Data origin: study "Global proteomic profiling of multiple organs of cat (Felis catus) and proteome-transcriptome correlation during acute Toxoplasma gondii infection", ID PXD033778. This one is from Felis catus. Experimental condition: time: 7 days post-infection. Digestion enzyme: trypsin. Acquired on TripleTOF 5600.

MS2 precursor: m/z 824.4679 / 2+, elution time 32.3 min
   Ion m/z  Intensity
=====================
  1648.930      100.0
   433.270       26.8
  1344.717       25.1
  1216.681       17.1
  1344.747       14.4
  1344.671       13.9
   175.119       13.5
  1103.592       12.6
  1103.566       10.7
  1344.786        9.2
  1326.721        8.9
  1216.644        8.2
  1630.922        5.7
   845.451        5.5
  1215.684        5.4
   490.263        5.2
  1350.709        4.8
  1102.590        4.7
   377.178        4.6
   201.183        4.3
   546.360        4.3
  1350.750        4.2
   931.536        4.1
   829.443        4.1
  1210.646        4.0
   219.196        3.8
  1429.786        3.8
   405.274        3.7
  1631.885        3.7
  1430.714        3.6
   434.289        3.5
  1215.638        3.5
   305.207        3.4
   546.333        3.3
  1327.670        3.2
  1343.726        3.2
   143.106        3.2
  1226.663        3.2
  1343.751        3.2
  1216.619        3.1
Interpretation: (itraq8)-QLGTVQQVISDR (very strong)
Calculated mass: 1646.9258 Da; Explained intensity: 21%; Bond coverage: 7 of 11; Protein: Collagen type VI alpha 3 chain (COL6A3, A0ABI7X184); Position in protein: 987-998; Neutral mass: 1646.921 Da; Order taken from the database: G3-V5, Q7-V8, S10-D11
Ions assigned: {"175.119": "y(1)", "377.178": "y(3)", "490.263": "y(4)", "845.451": "y(7)", "1102.590": "y(10)", "1215.684": "y(11)", "433.270": "b(1)", "546.360": "b(2)", "931.536": "b(6)", "405.274": "a(1)"}